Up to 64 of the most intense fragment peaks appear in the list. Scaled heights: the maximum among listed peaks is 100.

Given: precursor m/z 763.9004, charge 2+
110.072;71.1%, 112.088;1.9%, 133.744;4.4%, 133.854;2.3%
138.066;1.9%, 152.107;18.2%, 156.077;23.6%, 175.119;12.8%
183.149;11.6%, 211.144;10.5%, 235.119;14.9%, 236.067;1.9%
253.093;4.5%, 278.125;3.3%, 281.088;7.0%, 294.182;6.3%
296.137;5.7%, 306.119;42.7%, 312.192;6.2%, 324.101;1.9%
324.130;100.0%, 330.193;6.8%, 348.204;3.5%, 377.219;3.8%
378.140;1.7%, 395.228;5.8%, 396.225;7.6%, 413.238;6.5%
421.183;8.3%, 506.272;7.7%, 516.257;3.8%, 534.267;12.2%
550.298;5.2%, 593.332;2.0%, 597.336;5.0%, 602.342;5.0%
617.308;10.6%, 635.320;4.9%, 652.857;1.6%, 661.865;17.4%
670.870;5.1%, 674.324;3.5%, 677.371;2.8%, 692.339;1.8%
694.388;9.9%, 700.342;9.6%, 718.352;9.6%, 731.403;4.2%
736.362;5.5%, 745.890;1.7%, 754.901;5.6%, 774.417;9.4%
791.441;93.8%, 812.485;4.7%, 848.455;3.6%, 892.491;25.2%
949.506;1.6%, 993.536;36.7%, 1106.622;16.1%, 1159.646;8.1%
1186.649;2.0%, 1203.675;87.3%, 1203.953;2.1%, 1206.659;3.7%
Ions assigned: 175.119 [y1+ +R], 597.336 [y4+ +PK(cr)E], 694.388 [y5+ +P], 791.441 [y6+ +P], 396.225 [y6++], 892.491 [y7+ +T], 993.536 [y8+ +T], 1106.622 [y9+ +L], 1203.675 [y10+ +P], 602.342 [y10++], 670.870 [y11++ +H], 324.130 [b3+ +ADH], 421.183 [b4+ +P], 534.267 [b5+ +L], 635.320 [b6+ +T], 736.362 [b7+ +T], 774.417 [y6-NH3+], 1186.649 [y10-NH3+], 593.332 [y10-H2O++], 661.865 [y11-H2O++], 306.119 [b3-H2O+], 516.257 [b5-H2O+], 617.308 [b6-H2O+], 718.352 [b7-H2O+], 296.137 [a3+], 506.272 [a5+], 754.901 [p-H2O++], 183.149 [int PL-CO], 211.144 [int PL], 235.119 [int HP], 253.093 [int DH], 294.182 [int PK(cr)], 312.192 [int PLT], 348.204 [int HPL], 413.238 [int PLTT], 110.072 [imm. H], 112.088 [imm. R-NH3]
Call: ADHPLTTPPPK(cr)ER
ID confidence: 0.99
PTMs: crotonylation on K11; Elemental formula: C68H107N19O21; Precursor mass error: -1.7 ppm; Backbone bonds with an ion: 9 of 12; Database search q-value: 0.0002; From protein: NADH-quinone oxidoreductase subunit C/D (nuoC, Q8XCW9); Neutral mass: 1525.786 Da

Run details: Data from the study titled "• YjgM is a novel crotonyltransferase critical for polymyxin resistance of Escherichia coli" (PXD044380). This sample is of Escherichia coli origin. Experimental condition: material: whole-cell protein; genotype: wild type; extract: crotonyl-lysine peptide enrichment. Cleavage enzyme: trypsin. MS2 spectra: HCD, acquired on Q Exactive.